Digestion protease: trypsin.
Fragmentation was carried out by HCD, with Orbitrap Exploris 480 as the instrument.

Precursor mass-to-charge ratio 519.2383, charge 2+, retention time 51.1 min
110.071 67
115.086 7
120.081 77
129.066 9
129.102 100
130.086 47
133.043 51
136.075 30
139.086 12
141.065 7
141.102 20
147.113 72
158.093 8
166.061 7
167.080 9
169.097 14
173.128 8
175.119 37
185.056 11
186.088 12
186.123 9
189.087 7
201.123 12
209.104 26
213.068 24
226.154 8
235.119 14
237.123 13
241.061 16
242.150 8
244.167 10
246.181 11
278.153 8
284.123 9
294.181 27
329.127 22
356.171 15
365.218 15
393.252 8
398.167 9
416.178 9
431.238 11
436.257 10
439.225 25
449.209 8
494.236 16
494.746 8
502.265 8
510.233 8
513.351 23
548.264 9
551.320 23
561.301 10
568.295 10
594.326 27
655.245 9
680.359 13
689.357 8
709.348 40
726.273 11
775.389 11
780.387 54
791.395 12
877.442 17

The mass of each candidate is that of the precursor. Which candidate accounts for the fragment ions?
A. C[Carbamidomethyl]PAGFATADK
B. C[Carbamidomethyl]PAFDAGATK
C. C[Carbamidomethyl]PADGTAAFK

Chosen: C (C[Carbamidomethyl]PADGTAAFK). The b and y ions that match come to 6 for A, 6 for B and 10 for C.

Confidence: very high
Peak assignments:
- y1, 147.113
- y2, 294.181
- y3, 365.218
- y4, 436.257
- y6, 594.326
- y7, 709.348
- y8, 780.387
- y9, 877.442
- y9++, 439.225
- b3, 329.127
- y1-H2O, 129.102
- y1-NH3, 130.086
- b7-H2O, 655.245
- a1, 133.043
- parent-H2O++, 510.233
- internal PAD, 284.123
- immonium F, 120.081